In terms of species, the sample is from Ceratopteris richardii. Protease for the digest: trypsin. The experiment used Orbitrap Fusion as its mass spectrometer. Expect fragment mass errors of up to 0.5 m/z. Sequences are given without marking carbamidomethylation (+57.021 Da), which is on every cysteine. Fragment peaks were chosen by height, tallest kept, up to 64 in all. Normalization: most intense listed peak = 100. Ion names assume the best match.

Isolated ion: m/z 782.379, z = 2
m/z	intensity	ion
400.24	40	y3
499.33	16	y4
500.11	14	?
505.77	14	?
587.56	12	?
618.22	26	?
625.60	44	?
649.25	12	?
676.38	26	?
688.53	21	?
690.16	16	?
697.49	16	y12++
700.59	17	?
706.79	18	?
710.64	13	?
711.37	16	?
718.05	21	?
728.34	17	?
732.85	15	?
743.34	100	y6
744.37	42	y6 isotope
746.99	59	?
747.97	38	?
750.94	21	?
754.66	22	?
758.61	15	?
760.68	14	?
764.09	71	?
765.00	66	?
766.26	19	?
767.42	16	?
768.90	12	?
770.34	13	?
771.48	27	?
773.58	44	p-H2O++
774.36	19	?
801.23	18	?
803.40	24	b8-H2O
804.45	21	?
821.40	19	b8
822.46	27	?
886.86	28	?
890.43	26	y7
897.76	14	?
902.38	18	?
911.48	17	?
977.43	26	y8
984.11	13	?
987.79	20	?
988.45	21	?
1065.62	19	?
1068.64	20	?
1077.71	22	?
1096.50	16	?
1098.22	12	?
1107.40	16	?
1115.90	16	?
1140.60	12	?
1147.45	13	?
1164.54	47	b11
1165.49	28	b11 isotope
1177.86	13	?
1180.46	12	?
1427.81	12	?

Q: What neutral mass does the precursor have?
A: 1562.743 Da [(m/z − 1.00728) × 2].

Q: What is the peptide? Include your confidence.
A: IGVDDSSFPM(+15.99)VPQR
Confidence in the match: 99%
Close rivals: none found

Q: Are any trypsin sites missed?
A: No, none.

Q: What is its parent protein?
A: NADP-dependent glyceraldehyde-3-phosphate dehydrogenase (KP509_04G012500, A0A8T2UXD0), residues 364 to 377.

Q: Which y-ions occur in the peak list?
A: y3, y4, y6, y7, y8 and y12.

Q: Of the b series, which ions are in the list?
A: b8 and b11.